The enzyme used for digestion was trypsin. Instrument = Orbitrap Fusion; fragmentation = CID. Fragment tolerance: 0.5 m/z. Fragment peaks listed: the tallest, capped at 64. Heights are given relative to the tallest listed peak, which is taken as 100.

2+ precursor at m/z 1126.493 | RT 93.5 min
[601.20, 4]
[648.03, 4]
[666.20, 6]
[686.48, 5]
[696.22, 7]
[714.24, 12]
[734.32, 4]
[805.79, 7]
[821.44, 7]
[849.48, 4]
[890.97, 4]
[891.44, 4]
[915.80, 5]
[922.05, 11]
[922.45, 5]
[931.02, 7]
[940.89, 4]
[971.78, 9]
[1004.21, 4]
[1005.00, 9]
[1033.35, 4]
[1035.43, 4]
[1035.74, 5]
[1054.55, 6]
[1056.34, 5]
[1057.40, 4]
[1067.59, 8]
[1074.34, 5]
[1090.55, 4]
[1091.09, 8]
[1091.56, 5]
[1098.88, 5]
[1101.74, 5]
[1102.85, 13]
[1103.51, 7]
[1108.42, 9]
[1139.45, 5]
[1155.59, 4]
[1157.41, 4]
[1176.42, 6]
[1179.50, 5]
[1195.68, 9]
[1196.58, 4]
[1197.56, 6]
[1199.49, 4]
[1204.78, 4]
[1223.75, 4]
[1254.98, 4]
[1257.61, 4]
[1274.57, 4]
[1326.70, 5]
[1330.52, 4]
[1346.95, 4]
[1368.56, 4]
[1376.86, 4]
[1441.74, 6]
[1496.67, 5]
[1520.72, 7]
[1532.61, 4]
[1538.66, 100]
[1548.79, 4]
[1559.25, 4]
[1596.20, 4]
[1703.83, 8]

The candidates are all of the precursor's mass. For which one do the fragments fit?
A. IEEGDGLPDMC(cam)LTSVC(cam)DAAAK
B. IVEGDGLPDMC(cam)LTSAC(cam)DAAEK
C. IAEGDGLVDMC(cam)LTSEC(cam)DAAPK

IEEGDGLPDMC(cam)LTSVC(cam)DAAAK, option A. Count of matched b and y ions: 14 for A, 1 for B and 3 for C.

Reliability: secure
What each peak is: y7 734.32, y8 821.44, y9 922.45, y10 1035.43, y11 1195.68, y12 1326.70, y13 1441.74, y14 1538.66, b6 601.20, b7 714.24, b12 1330.52, y14-H2O 1520.72, b7-H2O 696.22, b11-H2O 1199.49, a7 686.48, y11 M+1 1196.58